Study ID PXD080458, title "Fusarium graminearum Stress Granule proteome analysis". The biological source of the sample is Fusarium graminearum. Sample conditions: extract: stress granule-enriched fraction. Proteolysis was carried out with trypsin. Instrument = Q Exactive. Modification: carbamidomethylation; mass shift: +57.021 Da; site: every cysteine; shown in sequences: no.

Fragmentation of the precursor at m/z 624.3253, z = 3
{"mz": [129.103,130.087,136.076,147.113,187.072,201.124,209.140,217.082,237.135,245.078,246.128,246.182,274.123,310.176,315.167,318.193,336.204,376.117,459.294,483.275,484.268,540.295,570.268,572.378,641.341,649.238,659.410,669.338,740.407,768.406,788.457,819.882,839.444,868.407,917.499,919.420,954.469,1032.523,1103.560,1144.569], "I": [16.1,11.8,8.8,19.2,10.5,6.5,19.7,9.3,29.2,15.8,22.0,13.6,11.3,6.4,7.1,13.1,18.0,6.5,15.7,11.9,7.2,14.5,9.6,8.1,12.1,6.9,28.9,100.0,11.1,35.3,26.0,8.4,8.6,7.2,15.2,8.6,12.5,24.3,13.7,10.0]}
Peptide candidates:
1. HVVFGEVADEESLNVVK: very strong, 99%
Calculated monoisotopic mass: 1869.9472 Da
Precursor mass error: +3.6 ppm
Intensity explained: 82%
Observed mass: 1869.954 Da
Stretches of unproven order: H1-V2, N14-V15
Peaks accounted for: y1-H2O at 129.103, y1-NH3 at 130.087, y1 at 147.113, int. GE at 187.072, int. SL at 201.124, a2 at 209.140, int. ES at 217.082, b2 at 237.135, int. DE at 245.078, y2 at 246.182, int. SLN at 315.167, b3-H2O at 318.193, b3 at 336.204, y4 at 459.294, b4 at 483.275, b5 at 540.295, y5 at 572.378, a6 at 641.341, y6 at 659.410, b6 at 669.338, a7 at 740.407, b7 at 768.406, y7 at 788.457, b8 at 839.444, y8 at 917.499, b9 at 954.469, y9 at 1032.523, y10 at 1103.560